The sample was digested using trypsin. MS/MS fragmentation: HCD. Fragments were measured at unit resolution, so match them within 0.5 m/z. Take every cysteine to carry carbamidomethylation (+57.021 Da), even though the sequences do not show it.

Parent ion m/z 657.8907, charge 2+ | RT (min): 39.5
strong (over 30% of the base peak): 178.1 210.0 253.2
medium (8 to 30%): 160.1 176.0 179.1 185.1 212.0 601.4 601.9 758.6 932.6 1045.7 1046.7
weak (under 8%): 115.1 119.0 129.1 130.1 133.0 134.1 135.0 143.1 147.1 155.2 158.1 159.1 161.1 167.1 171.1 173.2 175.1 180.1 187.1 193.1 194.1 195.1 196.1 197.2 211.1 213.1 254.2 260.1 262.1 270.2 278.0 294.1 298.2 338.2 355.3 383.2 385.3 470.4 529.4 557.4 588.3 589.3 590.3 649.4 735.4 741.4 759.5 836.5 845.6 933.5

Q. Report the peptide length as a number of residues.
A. Its length is 11 residues.

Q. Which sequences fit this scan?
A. IRTVHVHPLSR
Est. probability: 90%
Other possibilities: nothing close

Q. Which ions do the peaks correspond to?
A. 253.2 -> b2-NH3 | 1045.7 -> y9 | 601.4 -> y10++ | 1046.7 -> y9 isotope | 845.6 -> y7 | 175.1 -> y1 | 470.4 -> b4 | 270.2 -> b2 | 158.1 -> y1-NH3

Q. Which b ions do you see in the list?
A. b2 and b4.

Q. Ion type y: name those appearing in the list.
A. y1, y7, y9 and y10.

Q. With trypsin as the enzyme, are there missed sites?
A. Cleavage did not occur after R2; the total is 1.